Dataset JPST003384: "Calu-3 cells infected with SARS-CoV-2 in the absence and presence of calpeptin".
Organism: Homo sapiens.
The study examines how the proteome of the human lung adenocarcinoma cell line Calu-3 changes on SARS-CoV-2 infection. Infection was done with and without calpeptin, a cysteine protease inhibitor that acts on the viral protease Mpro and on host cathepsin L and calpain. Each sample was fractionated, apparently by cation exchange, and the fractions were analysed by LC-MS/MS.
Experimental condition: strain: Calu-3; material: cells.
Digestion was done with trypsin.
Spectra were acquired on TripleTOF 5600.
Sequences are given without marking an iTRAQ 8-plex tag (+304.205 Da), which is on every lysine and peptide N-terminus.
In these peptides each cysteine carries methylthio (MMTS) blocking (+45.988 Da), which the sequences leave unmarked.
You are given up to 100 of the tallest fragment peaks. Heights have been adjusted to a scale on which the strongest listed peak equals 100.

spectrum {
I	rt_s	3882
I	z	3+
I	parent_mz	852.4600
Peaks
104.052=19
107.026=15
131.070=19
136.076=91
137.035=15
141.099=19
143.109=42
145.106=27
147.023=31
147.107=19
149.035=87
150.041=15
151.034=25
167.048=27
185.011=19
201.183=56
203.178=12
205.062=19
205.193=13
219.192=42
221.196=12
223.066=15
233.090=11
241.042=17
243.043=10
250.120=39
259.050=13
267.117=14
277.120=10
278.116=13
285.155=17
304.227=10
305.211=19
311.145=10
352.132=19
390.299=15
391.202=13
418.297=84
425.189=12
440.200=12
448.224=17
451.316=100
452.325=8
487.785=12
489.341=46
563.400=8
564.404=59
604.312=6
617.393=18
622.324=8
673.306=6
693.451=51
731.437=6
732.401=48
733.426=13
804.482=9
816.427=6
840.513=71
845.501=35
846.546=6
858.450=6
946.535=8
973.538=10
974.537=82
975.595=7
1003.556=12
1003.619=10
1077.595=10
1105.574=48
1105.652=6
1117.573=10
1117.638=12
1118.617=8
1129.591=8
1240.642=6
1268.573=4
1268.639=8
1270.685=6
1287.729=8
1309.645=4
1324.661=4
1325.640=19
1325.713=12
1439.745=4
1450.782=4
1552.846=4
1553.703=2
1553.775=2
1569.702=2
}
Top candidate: IAQDLEMYGINYFEIK (99%)
Modified residues: only the fixed ones
Molecular formula: C104[13C]14H183N25[15N]2O33S
Monoisotopic mass: 2554.3603 Da
Mass error: -0.8 ppm
Matched intensity: 45%
Cleavages seen: 12 of 15
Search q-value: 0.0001
Source protein: Ezrin (EZR, P15311)
Species: Homo sapiens
Observed mass: 2554.358 Da
Residues whose order the peaks leave open: D4-L5, G9-I10, N11-Y12
Ions assigned: 104.052 -> M immonium, 136.076 -> Y immonium, 277.120 -> FE internal, 285.155 -> GIN internal, 305.211 -> cleaved tag, 352.132 -> MYG internal, 390.299 -> a1, 418.297 -> b1, 451.316 -> y1, 489.341 -> b2, 564.404 -> y2, 617.393 -> b3, 693.451 -> y3, 840.513 -> y4, 845.501 -> b5, 974.537 -> b6, 1077.595 -> a7, 1105.574 -> b7, 1117.638 -> y6, 1268.639 -> b8, 1270.685 -> y8-NH3, 1287.729 -> y8, 1450.782 -> y9